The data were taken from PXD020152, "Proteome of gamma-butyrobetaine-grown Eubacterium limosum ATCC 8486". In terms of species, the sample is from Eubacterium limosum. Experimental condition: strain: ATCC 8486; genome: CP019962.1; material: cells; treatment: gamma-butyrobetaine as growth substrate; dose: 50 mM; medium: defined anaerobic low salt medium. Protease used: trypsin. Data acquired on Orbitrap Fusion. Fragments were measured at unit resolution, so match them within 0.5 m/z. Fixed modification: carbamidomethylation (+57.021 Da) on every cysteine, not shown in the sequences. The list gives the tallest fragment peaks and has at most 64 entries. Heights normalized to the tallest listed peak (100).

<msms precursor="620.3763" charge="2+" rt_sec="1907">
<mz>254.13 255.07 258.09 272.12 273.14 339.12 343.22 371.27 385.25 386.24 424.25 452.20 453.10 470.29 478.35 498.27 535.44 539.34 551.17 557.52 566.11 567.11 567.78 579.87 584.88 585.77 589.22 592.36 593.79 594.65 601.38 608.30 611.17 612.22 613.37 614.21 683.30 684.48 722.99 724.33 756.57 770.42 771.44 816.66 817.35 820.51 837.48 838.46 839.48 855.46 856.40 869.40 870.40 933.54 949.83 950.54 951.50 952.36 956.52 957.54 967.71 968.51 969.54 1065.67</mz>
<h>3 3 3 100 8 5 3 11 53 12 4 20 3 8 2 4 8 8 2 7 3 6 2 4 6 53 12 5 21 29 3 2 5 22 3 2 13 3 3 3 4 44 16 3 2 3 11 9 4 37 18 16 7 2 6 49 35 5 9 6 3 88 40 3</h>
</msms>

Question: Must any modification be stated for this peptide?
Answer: Modifications to report: none.

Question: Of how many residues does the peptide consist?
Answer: It has 12 residues.

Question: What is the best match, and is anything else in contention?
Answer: GIISVSANIIPR
Probability: 99%
Other possibilities: nothing close

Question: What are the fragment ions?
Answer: [(272.12, "y2"), (385.25, "y3"), (498.27, "y4"), (612.22, "y5"), (683.30, "y6"), (770.42, "y7"), (869.40, "y8"), (956.52, "y9"), (371.27, "b4"), (470.29, "b5"), (855.46, "b9"), (968.51, "b10"), (1065.67, "b11"), (254.13, "y2-18"), (452.20, "b5-18"), (539.34, "b6-18"), (724.33, "b8-18"), (837.48, "b9-18"), (950.54, "b10-18"), (343.22, "a4"), (386.24, "y3 isotope"), (453.10, "b5-18 isotope"), (613.37, "y5 isotope"), (684.48, "y6 isotope"), (771.44, "y7 isotope"), (856.40, "b9 isotope"), (870.40, "y8 isotope"), (951.50, "b10-18 isotope"), (957.54, "y9 isotope"), (969.54, "b10 isotope")]

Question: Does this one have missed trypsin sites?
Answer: Count: 0.

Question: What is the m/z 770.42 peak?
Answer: You are looking at y7 at m/z 770.42, which corresponds to the last 7 residues (SANIIPR), charge 1+.

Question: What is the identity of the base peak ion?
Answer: The peak at m/z 272.12 is the ion y2, which here means the last 2 residues (PR), charge 1+.